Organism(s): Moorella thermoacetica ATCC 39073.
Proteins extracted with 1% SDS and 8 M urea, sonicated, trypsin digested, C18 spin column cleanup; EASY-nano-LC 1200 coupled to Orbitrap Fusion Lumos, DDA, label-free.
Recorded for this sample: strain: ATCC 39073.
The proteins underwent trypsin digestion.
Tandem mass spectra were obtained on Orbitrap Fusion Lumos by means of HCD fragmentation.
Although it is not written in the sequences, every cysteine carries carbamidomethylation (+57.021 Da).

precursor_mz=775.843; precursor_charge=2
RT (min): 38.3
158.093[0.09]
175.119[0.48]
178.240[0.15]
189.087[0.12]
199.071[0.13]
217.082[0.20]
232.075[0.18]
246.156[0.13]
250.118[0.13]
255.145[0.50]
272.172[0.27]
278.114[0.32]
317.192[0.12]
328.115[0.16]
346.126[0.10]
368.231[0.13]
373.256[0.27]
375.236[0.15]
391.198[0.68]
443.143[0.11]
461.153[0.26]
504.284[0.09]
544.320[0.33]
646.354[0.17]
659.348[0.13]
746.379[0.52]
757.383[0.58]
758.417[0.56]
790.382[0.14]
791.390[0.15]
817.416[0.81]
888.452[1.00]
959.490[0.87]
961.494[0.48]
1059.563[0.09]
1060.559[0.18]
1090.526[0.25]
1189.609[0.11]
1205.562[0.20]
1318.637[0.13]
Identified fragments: 175.119 is y1; 246.156 is y2; 317.192 is y3; 544.320 is y5; 659.348 is y6; 746.379 is y7; 817.416 is y8; 888.452 is y9; 959.490 is y10; 1090.526 is y11; 1205.562 is y12; 217.082 is b2; 346.126 is b3; 461.153 is b4; 158.093 is y1-NH3; 199.071 is b2-H2O; 328.115 is b3-H2O; 443.143 is b4-H2O; 189.087 is a2
Likeliest peptide: DTEDMAAASDQVAAR (99%)
Mods: none
Theoretical neutral mass: 1549.6678 Da
Matched intensity: 53%
Backbone bonds with an ion: 12 of 14
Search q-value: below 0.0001
Observed mass: 1549.671 Da
Order not fixed by the main ion series: D1-T2, Q11-V12